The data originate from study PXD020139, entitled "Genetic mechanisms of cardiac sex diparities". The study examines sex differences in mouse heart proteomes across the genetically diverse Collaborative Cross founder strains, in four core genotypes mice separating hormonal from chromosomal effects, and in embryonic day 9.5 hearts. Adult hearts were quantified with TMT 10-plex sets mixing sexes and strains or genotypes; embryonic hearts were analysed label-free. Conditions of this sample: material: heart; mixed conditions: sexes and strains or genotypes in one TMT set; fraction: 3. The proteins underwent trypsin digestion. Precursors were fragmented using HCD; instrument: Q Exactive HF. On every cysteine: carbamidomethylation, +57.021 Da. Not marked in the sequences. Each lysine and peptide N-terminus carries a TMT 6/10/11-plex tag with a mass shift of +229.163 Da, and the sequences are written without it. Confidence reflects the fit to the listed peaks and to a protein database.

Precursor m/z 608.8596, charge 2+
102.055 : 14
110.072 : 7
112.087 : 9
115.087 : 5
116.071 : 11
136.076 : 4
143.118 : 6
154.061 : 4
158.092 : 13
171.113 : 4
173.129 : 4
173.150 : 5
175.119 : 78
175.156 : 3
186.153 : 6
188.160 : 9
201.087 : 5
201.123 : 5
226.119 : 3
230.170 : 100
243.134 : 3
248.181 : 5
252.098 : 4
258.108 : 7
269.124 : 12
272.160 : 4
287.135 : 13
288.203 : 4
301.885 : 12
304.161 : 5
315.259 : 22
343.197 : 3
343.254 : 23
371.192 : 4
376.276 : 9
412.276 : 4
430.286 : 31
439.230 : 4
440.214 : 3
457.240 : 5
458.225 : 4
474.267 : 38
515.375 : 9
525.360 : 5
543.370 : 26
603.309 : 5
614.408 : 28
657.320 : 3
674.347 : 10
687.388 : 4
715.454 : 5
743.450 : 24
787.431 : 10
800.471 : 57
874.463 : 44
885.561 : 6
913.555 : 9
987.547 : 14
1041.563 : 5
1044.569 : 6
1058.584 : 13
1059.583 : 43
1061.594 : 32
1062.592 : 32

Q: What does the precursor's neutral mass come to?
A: It is 1215.705 Da, since (m/z − 1.00728) × 2 gives that value.

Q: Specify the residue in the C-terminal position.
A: Residue: arginine (R).

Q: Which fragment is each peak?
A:
- 175.119: y1 +R
- 304.161: y2 +E
- 474.267: y4 +GI
- 603.309: y5 +E
- 674.347: y6 +A
- 787.431: y7 +I
- 874.463: y8 +S
- 343.254: b1 +I
- 430.286: b2 +S
- 543.370: b3 +I
- 614.408: b4 +A
- 743.450: b5 +E
- 800.471: b6 +G
- 913.555: b7 +I
- 158.092: y1-NH3
- 287.135: y2-NH3
- 457.240: y4-NH3
- 657.320: y6-NH3
- 412.276: b2-H2O
- 525.360: b3-H2O
- 315.259: a1
- 515.375: a3
- 715.454: a5
- 885.561: a7
- 143.118: internal-GI-CO
- 171.113: internal-GI
- 173.129: internal-SI-CO
- 201.087: internal-AE
- 201.123: internal-SI
- 243.134: internal-IE
- 258.108: internal-AEG
- 272.160: internal-SIA
- 371.192: internal-IAEG
- 102.055: imm. E
- 112.087: imm. R-NH3
- 230.170: tag ion

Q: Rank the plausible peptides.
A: ISIAEGIER (99%)

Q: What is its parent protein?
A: Desmoplakin (Dsp, E9Q557), residues 2643 to 2651.

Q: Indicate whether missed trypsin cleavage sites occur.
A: None present.